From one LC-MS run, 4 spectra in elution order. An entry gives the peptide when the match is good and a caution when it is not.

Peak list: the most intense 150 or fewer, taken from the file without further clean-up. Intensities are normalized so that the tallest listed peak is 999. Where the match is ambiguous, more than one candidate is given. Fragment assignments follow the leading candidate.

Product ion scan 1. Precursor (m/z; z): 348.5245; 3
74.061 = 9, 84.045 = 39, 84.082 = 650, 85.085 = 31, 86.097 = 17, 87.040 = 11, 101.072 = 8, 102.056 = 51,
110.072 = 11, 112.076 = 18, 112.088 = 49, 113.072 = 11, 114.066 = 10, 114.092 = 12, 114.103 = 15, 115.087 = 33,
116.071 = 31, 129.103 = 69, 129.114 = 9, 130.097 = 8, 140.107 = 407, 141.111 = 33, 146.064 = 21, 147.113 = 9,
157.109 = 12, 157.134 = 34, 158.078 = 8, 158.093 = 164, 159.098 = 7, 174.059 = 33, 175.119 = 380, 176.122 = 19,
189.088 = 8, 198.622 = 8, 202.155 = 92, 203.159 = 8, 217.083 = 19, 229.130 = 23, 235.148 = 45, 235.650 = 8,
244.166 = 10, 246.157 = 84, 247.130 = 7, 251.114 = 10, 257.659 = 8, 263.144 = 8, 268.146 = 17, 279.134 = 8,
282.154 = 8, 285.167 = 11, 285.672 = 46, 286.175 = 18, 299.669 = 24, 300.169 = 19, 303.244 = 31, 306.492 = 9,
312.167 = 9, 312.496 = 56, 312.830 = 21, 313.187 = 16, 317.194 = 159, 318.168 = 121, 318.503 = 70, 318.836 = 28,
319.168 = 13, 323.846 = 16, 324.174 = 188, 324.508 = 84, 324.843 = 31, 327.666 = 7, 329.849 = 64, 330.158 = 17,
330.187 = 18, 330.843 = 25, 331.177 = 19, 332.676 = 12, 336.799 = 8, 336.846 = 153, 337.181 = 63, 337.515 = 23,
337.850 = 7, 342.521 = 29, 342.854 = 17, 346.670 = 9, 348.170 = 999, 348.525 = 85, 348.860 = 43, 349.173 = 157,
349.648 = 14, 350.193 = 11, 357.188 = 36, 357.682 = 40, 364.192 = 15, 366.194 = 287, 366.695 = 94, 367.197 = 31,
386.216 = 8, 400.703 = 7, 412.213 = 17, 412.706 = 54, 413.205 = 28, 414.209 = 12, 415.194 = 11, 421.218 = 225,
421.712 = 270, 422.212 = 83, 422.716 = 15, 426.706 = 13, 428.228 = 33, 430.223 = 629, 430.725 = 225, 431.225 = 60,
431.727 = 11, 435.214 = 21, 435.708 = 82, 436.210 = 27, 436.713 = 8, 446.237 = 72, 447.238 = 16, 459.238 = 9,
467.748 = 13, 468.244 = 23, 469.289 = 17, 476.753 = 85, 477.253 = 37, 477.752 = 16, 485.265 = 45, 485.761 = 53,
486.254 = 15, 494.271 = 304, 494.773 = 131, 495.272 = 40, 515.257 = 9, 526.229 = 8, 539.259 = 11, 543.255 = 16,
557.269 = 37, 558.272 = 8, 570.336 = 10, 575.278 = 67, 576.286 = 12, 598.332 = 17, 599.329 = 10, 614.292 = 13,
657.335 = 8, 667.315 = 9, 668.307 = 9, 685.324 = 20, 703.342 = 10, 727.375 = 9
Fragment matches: immonium E-H2O = 84.045; immonium Q = 101.072; immonium E = 102.056; immonium R-NH3 = 112.088; immonium R = 129.114; y1-H2O+ = 157.109; a1+ = 157.134; y1-NH3+ = 158.093; y1-NH3+ isotope = 159.098; y1+ = 175.119; y1+ isotope = 176.122; y2-NH3+ = 229.130; b3++ = 235.148; b3++ isotope = 235.650; y2+ = 246.157; QR internal = 285.167; b4++ = 299.669; b4++ isotope = 300.169; b2+ = 313.187; y3+ = 317.194; precursor-H2O+++ = 342.521; precursor-H2O+++ isotope = 342.854; precursor+++ = 348.525; precursor+++ isotope = 348.860; y6-H2O++ = 357.188; y6-NH3++ = 357.682; b5++ = 364.192; y6++ = 366.194; y6++ isotope = 366.695; y6++ 2nd isotope = 367.197; QRE internal = 414.209; REE internal = 415.194; y7-H2O++ = 421.218; y7-NH3++ = 421.712; y7-NH3++ isotope = 422.212; y7-NH3++ 2nd isotope = 422.716; y4-H2O+ = 428.228; y7++ = 430.223; y7++ isotope = 430.725; y7++ 2nd isotope = 431.225; y7++ 3rd isotope = 431.727; y4+ = 446.237; y4+ isotope = 447.238; b3+ = 469.289; QREE internal = 543.255; y5-H2O+ = 557.269; y5-H2O+ isotope = 558.272; a4+ = 570.336; y5+ = 575.278; y5+ isotope = 576.286; b4+ = 598.332; b5+ = 727.375
Rank 1: K[+56.0262]QREEAAR
Certainty: fairly high
Theoretical neutral mass: 1042.5520 Da

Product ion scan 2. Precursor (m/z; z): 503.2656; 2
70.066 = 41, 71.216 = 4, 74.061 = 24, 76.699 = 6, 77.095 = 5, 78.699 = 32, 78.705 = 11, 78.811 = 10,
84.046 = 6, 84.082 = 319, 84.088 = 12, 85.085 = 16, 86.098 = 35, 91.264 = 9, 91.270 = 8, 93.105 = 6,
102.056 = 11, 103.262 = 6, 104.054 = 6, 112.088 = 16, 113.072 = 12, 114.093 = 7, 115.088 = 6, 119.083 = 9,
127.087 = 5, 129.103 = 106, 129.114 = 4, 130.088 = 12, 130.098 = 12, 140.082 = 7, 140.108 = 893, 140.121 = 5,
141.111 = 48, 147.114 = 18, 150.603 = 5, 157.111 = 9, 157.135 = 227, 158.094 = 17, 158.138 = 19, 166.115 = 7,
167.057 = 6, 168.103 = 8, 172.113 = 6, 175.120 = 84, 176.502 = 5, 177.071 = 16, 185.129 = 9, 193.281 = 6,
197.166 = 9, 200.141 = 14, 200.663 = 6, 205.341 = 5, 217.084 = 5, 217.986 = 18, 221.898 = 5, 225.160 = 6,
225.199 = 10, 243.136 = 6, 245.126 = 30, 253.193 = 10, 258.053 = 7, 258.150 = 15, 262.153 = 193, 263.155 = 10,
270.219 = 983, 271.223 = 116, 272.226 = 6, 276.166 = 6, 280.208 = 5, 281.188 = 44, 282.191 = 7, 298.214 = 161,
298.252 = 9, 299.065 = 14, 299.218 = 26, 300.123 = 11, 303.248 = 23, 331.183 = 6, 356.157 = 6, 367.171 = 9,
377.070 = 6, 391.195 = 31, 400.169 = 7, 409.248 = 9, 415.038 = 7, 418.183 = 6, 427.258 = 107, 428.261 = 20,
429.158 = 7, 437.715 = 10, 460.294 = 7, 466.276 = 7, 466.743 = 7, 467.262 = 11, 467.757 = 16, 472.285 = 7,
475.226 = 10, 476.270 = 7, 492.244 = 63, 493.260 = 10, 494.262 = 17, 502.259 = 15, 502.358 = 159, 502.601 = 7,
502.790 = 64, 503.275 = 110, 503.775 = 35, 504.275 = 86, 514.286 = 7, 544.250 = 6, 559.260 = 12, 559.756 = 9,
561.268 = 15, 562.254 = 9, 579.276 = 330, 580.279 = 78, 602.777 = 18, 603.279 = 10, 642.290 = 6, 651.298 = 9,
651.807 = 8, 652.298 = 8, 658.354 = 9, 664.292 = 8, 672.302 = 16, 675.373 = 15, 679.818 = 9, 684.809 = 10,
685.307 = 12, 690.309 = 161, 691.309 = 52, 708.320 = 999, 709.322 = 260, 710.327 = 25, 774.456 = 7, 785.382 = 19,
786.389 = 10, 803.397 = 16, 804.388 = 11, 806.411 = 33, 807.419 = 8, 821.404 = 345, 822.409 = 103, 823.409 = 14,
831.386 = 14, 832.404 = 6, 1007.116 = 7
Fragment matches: immonium T = 74.061; immonium E-H2O = 84.046; immonium L/I = 86.098; immonium E = 102.056; immonium R-NH3 = 112.088; immonium R = 129.114; y1-H2O+ = 157.111; a1+ = 157.135; y1-NH3+ = 158.094; a1+ isotope = 158.138; y1+ = 175.120; ES internal = 217.084; LE internal = 243.136; y2-NH3+ = 245.126; y2+ = 262.153; y2+ isotope = 263.155; a2+ = 270.219; a2+ isotope = 271.223; a2+ 2nd isotope = 272.226; b2-NH3+ = 281.188; b2-NH3+ isotope = 282.191; b2+ = 298.214; b2+ isotope = 299.218; y3+ = 391.195; b3-H2O+ = 409.248; b3+ = 427.258; b3+ isotope = 428.261; y4+ = 492.244; precursor-H2O++ = 494.262; b4+ = 514.286; y5-H2O+ = 561.268; y5-NH3+ = 562.254; y5+ = 579.276; y5+ isotope = 580.279; y6-H2O+ = 690.309; y6-H2O+ isotope = 691.309; y6+ = 708.320; y6+ isotope = 709.322; y6+ 2nd isotope = 710.327; y7-H2O+ = 803.397; y7+ = 821.404; y7+ isotope = 822.409; y7+ 2nd isotope = 823.409
Rank 1: K[+56.0262]LESTESR
Certainty: fairly high
Theoretical neutral mass: 1004.5138 Da

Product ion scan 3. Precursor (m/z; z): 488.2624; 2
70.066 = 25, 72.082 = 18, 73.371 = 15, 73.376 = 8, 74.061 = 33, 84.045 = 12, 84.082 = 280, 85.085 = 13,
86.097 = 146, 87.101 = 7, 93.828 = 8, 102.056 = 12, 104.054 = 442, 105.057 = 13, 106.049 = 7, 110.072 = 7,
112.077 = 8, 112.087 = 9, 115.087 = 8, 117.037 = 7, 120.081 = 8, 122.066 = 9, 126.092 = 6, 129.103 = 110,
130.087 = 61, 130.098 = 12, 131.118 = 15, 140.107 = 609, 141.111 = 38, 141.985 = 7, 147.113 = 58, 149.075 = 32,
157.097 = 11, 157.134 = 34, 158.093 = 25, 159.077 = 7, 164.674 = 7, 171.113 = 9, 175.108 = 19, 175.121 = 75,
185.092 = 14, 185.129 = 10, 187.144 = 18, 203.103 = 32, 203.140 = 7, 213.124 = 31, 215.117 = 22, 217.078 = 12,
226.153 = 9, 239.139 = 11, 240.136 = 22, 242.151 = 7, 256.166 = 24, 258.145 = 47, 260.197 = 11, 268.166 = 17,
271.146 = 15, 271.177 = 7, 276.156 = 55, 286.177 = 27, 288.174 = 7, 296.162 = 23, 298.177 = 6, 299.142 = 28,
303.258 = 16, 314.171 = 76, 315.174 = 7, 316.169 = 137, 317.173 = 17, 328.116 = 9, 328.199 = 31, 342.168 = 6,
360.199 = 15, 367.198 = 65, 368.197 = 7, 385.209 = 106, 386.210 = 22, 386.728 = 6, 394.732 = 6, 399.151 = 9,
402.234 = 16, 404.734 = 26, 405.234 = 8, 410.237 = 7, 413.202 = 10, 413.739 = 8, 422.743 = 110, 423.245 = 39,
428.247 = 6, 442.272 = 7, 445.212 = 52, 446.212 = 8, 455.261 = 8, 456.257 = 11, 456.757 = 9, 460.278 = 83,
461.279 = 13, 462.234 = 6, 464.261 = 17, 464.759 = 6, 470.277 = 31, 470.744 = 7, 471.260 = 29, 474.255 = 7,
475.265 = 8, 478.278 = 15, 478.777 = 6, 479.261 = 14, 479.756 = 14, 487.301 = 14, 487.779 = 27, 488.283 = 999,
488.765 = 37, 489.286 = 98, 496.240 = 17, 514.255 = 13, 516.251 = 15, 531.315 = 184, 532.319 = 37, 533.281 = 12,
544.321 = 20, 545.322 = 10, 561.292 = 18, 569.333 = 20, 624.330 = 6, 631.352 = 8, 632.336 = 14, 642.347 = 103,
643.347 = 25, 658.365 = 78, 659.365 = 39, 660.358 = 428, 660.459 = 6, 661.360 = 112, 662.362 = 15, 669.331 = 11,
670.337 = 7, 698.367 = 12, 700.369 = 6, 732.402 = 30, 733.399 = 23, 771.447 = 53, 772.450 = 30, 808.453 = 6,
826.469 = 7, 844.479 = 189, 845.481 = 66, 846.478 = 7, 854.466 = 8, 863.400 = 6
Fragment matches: immonium E-H2O = 84.045; immonium K-NH3 = 84.082; immonium K-NH3 isotope = 85.085; immonium E = 102.056; immonium M = 104.054; immonium M isotope = 105.057; y1-H2O+ = 129.103; y1-NH3+ = 130.087; y1+ = 147.113; AK[+56.0262] internal = 256.166; y2-H2O+ = 258.145; y2+ = 276.156; K[+56.0262]E-CO internal = 286.177; a2+ = 288.174; K[+56.0262]E-H2O internal = 296.162; b2-NH3+ = 299.142; K[+56.0262]E internal = 314.171; K[+56.0262]E internal isotope = 315.174; b2+ = 316.169; b2+ isotope = 317.173; K[+56.0262]EA-H2O internal = 367.198; K[+56.0262]EA internal = 385.209; K[+56.0262]EA internal isotope = 386.210; y6-H2O++ = 413.739; y6++ = 422.743; y6++ isotope = 423.245; y3-H2O+ = 442.272; b3+ = 445.212; b3+ isotope = 446.212; y3+ = 460.278; y3+ isotope = 461.279; precursor-H2O++ = 479.261; EAK[+56.0262]E internal = 514.255; b4+ = 516.251; y4+ = 531.315; y4+ isotope = 532.319; K[+56.0262]EAK[+56.0262] internal = 569.333; y5-H2O+ = 642.347; y5-H2O+ isotope = 643.347; y5+ = 660.358; y5+ isotope = 661.360; y5+ 2nd isotope = 662.362; b5+ = 700.369; y6-H2O+ = 826.469; y6+ = 844.479; y6+ isotope = 845.481; y6+ 2nd isotope = 846.478
Rank 1: MK[+56.0262]EAK[+56.0262]EK
Certainty: fairly high
Theoretical neutral mass: 974.5107 Da

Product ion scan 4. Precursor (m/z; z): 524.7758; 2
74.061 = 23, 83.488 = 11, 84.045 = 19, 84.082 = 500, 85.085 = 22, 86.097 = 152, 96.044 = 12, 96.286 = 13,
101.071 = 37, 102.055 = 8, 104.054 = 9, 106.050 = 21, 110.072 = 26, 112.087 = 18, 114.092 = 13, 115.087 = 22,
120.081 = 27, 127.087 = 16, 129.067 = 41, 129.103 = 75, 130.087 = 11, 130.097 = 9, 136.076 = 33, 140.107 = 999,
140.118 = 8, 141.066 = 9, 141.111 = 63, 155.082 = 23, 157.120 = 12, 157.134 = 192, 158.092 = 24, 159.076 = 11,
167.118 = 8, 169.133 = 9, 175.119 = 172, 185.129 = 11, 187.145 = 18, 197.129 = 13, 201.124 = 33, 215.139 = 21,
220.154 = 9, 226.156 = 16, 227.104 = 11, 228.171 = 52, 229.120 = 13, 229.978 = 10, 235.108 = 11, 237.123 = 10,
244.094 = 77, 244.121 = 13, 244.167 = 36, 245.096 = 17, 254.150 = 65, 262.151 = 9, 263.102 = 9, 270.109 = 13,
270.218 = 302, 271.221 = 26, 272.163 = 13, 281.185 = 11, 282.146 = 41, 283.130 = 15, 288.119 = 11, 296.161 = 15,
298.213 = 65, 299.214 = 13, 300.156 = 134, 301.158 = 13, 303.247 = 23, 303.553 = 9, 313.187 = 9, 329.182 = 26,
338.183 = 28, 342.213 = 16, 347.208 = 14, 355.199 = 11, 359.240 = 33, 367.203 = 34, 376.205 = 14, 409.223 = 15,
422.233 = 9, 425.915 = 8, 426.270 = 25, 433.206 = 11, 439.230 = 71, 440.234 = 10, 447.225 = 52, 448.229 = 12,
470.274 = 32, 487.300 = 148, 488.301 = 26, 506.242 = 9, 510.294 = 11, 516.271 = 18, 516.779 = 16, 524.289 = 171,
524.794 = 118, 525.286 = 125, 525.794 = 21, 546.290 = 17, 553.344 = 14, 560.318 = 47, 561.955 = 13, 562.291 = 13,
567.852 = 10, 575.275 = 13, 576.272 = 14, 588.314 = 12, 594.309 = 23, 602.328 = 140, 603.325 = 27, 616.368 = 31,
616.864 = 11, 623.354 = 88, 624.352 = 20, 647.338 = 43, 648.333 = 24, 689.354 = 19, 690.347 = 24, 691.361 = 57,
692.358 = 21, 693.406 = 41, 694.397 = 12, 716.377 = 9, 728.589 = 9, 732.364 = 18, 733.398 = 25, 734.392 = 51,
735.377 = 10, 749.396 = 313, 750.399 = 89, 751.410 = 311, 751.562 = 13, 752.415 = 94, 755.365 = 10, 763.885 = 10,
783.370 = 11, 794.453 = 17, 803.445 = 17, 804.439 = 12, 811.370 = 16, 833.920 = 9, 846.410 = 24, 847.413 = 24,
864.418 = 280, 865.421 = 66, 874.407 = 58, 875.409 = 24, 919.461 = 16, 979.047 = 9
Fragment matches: immonium Q-NH3 = 84.045; immonium Q = 101.071; immonium R-NH3 = 112.087; immonium F = 120.081; a1+ = 157.134; y1-NH3+ = 158.092; y1+ = 175.119; a2+ = 272.163; b2-H2O+ = 282.146; b2-NH3+ = 283.130; b2+ = 300.156; b2+ isotope = 301.158; y2-NH3+ = 342.213; y2+ = 359.240; b3+ = 447.225; b3+ isotope = 448.229; y3-NH3+ = 470.274; y3+ = 487.300; y3+ isotope = 488.301; y4+ = 602.328; y5-NH3+ = 732.364; y5+ = 749.396; y5+ isotope = 750.399; y6-H2O+ = 846.410; y6-H2O+ isotope = 847.413; y6+ = 864.418; y6+ isotope = 865.421
Rank 1: K[+56.0262]DFDQK[+56.0262]R
Certainty: medium
Not ruled out: [+56.0262]-KDFDQK[+56.0262]R - very low
These differ only in where the modification sits.

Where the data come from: The sample comes from Homo sapiens. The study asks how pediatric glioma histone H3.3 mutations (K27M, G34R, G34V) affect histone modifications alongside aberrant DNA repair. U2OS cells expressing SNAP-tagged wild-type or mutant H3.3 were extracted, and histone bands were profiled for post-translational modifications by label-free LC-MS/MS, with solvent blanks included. Sample details: strain: U2OS; material: cells (histone gel bands from total extract). Proteolysis: trypsin. Fragmentation was carried out by HCD, with Q Exactive HF as the instrument.